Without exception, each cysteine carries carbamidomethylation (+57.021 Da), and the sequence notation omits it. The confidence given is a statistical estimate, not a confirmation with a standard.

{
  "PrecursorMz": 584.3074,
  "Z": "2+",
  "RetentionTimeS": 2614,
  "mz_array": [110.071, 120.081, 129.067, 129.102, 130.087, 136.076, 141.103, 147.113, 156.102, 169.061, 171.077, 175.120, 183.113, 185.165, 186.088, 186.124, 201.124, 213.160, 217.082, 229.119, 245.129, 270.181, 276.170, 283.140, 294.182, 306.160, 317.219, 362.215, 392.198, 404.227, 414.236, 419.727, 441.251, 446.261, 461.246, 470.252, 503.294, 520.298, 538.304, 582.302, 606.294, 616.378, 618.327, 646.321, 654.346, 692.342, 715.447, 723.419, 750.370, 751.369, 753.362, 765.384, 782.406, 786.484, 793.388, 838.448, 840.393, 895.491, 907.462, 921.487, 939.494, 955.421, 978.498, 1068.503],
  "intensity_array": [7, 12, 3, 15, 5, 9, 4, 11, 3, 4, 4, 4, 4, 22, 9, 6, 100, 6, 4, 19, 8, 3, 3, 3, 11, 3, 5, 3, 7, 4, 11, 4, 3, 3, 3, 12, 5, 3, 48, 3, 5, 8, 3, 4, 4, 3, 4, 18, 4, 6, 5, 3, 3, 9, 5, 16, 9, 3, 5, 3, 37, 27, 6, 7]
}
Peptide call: DITN(deam)GKPFFK
Est. probability: 99%
Also possible: none close
Mods: deamidation on N4; Formula: C55H82N12O16; Precursor error: +2.6 ppm; Share of listed intensity explained: 59%; Backbone bonds with an ion: 7 of 9; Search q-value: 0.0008; Order taken from the database: D1-I2, G5-K6
Fragment annotation:
mz,ion
147.113,y1
294.182,y2
441.251,y3
538.304,y4
723.419,y6
362.215,y6^2
838.448,y7
419.727,y7^2
939.494,y8
470.252,y8^2
229.119,b2
129.102,y1-H2O
130.087,y1-NH3
276.170,y2-H2O
921.487,y8-H2O
461.246,y8-H2O^2
201.124,a2
186.124,int. GK
217.082,int. TN(deam)
245.129,int. PF
392.198,int. PFF
120.081,F immonium

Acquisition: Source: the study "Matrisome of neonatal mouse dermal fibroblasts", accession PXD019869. The origin of the sample is Mus musculus. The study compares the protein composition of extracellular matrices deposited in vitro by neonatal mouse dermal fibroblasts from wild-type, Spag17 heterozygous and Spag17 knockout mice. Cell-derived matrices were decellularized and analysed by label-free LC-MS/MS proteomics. Recorded for this sample: material: extracellular matrix deposited by neonatal dermal fibroblasts; genotype: wild type; extract: decellularized matrix, urea solubilized, deglycosylated, Lys-C/trypsin digest. The peptides result from digestion with trypsin. The data come from LTQ Orbitrap Velos.